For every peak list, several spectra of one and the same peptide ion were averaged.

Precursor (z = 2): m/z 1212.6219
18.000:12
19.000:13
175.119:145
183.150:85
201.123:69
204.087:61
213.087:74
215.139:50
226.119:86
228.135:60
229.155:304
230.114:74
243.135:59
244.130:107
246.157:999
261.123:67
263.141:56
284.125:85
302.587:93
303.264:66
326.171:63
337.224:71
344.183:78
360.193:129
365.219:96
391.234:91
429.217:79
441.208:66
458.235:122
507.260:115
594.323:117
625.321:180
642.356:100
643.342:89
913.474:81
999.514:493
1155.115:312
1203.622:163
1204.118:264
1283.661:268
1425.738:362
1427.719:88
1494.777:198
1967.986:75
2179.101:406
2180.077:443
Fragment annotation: 175.119 (y1), 201.123 (int. SL), 213.087 (int. PD), 215.139 (int. EL-CO), 243.135 (int. EL), 246.157 (y2), 284.125 (int. PDA), 326.171 (int. IPD), 441.208 (y4-NH3), 458.235 (y4), 625.321 (y6-NH3), 642.356 (y6), 913.474 (y9), 999.514 (b9), 1155.115 (y22^2+), 1203.622 (prec-H2O^2+), 1204.118 (prec-NH3^2+), 1425.738 (y14), 2179.101 (b21), 2180.077 (b21 iso1)
Possible peptides: {"DSLRELGLDQAIAEAAEAIPDAR": "90%"}
Mods: none; Molecular formula: C102H170N30O38; Calculated mass: 2423.2292 Da; Intensity explained: 64%; Protein: Protein phosphatase CheZ (cheZ, P0A9H9); Position in protein: 30-52; Residues whose order the peaks leave open: S2-D9, Q10-E14, A15-E17, A18-I19, P20-D21

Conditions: The sample originates from Escherichia coli. Fragmentation technique: HCD.